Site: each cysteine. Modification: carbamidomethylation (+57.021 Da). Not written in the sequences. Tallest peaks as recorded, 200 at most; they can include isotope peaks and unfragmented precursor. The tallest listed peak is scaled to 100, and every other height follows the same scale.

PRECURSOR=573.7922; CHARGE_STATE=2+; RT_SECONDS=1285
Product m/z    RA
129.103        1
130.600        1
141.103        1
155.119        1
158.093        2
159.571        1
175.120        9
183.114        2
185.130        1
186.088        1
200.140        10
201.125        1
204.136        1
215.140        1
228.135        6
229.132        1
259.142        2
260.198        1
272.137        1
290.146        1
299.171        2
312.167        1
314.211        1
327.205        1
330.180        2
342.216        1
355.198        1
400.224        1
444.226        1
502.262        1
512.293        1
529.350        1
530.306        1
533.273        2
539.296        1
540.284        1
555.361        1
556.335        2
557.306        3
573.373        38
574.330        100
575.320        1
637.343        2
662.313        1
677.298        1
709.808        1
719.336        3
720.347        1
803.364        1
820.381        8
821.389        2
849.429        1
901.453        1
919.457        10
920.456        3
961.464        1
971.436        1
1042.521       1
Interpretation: NIVTGETQER (confident, 99%)
Mods: none; Formula: C46H79N15O19; Share of listed intensity explained: 26%; Cleavages seen: 6 of 9; Protein's organism: Brucella abortus; Precursor neutral mass: 1145.570 Da; Residues whose order the peaks leave open: N1-I2, T7-E9
Interpreted peaks:
m/z 158.093: y1-NH3+
m/z 175.120: y1+
m/z 183.114: internal VT-H2O
m/z 200.140: a2+
m/z 201.125: internal VT
m/z 228.135: b2+
m/z 314.211: internal IVT
m/z 327.205: b3+
m/z 533.273: y4+
m/z 662.313: y5+
m/z 719.336: y6+
m/z 803.364: y7-NH3+
m/z 820.381: y7+
m/z 821.389: y7+ isotope
m/z 901.453: y8-H2O+
m/z 919.457: y8+
m/z 920.456: y8+ isotope

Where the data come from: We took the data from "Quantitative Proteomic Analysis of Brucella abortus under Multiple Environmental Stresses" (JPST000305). Organism: Brucella abortus. Sample details: strain: 104-M; material: cells. The protease here was trypsin. The mass spectrometer was Q Exactive.